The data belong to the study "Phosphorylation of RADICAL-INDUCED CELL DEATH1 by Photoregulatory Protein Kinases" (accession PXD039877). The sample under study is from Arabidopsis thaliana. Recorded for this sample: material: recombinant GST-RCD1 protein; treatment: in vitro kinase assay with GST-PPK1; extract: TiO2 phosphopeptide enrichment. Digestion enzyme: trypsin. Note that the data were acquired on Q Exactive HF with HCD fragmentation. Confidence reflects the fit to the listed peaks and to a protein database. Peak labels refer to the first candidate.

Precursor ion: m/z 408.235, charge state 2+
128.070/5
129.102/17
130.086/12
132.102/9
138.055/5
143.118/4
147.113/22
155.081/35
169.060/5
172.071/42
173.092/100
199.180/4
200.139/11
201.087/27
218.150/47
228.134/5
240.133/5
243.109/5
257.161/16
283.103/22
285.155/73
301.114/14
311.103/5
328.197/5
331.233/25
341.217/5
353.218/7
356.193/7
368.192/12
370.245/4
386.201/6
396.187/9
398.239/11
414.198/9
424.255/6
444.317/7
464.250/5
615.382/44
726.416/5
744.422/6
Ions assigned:
147.113,y1 +K
218.150,y2 +A
331.233,y3 +I
444.317,y4 +L
615.382,y6 +GN
744.422,y7 +E
201.087,b2 +AE
129.102,y1-H2O
130.086,y1-NH3
200.139,y2-H2O
726.416,y7-H2O
173.092,a2
172.071,int GN
228.134,int NL
283.103,int EGN-H2O
285.155,int GNL
301.114,int EGN
341.217,int NLI
398.239,int GNLI
414.198,int EGNL
Proposed peptides: {"AEGNLIAK": 0.99}
Calculated mass: 814.4549 Da
Explained intensity: 76%
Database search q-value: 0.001
Termini: one end was not made by the enzyme